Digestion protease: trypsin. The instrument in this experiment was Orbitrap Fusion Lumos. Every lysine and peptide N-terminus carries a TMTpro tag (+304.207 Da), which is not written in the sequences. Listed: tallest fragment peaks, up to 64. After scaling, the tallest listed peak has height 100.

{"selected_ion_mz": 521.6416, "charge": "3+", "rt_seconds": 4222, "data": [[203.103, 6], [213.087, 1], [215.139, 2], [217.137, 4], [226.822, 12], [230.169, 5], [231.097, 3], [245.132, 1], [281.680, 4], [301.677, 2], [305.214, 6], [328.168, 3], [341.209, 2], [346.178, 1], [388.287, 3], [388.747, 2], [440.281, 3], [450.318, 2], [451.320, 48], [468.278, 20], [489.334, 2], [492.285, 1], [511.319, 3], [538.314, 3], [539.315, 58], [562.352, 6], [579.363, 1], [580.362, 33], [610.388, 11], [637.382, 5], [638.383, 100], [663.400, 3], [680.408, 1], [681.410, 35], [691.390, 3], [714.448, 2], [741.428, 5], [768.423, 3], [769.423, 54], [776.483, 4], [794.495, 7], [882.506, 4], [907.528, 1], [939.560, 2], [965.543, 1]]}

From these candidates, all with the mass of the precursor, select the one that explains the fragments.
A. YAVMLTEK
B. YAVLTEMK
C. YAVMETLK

Result: A, YAVMLTEK. Compare the matched b and y ions: 10 for A, 4 for B and 6 for C.

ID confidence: almost certain, 99%
Labelled peaks: 451.320 y1, 580.362 y2, 681.410 y3, 341.209 y3^2, 794.495 y4, 468.278 b1, 539.315 b2, 638.383 b3, 769.423 b4, 882.506 b5, 562.352 y2-18, 281.680 y2-18^2, 663.400 y3-18, 776.483 y4-18, 388.747 y4-18^2, 907.528 y5-18, 965.543 b6-18, 440.281 a1, 511.319 a2, 610.388 a3, 741.428 a4, 203.103 internal-TE-28, 213.087 internal-TE-18, 215.139 internal-LT, 217.137 internal-ML-28, 231.097 internal-TE, 245.132 internal-ML, 328.168 internal-MLT-18, 346.178 internal-MLT, 305.214 tag ion